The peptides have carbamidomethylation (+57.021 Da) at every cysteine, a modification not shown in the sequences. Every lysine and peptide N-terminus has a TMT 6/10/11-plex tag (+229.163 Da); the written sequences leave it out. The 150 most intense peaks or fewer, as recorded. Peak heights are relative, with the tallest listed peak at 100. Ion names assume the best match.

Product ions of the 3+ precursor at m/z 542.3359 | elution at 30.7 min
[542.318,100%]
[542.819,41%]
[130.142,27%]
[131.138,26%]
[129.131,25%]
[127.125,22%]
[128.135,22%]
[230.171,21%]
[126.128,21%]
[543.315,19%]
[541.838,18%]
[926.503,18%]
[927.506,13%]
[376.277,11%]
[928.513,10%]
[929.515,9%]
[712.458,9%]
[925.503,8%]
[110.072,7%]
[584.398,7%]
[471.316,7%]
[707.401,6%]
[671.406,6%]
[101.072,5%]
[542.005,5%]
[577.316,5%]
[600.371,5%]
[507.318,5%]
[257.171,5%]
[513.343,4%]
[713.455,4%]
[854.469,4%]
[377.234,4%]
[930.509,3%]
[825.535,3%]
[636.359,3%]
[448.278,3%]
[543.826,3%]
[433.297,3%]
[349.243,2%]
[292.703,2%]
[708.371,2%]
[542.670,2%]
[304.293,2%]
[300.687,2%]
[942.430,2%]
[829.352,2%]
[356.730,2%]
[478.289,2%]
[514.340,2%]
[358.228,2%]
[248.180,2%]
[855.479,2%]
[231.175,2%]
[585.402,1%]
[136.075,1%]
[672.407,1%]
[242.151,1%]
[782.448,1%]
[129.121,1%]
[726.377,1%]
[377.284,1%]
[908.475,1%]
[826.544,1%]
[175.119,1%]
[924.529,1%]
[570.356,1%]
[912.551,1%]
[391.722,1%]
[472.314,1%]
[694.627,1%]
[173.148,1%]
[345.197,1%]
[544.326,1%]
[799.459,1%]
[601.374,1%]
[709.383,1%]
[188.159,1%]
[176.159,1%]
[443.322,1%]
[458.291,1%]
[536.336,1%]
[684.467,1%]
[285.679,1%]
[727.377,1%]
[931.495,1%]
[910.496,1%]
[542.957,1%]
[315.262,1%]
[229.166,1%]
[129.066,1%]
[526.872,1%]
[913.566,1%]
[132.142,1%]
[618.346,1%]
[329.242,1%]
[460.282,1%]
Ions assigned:
mz,ion
376.277,y1 +K
513.343,y2 +H
257.171,y2++
600.371,y3 +S
300.687,y3++
671.406,y4 +A
799.459,y5 +Q
912.551,y6 +L
358.228,b1 +Q
471.316,b2 +I
584.398,b3 +L
712.458,b4 +Q
825.535,b5 +L
782.448,y5-NH3
391.722,y5-NH3++
443.322,a2
684.467,a4
536.336,prec-NH3+++
542.005,prec+++
101.072,Q immonium
110.072,H immonium
230.171,intact tag
126.128,reporter ion
127.125,reporter ion
128.135,reporter ion
129.131,reporter ion
130.142,reporter ion
131.138,reporter ion
132.142,reporter ion isotope
231.175,intact tag isotope
585.402,b3 isotope
601.374,y3 isotope
672.407,y4 isotope
713.455,b4 isotope
826.544,b5 isotope
Peptide candidates:
  QILQLQASHK isolated at M+1	highly likely
PTMs: only the fixed ones; Theoretical neutral mass: 1622.9874 Da; Explained intensity: 44%; Residues whose order the peaks leave open: none

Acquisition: The sample material stems from Rattus norvegicus. Sample conditions: material: adenohypophysis; multiplexed conditions: negative control and GnRH (gonadorelin) treated. The digestion used trypsin. Instrument used: Q Exactive HF. Fragmentation used: HCD.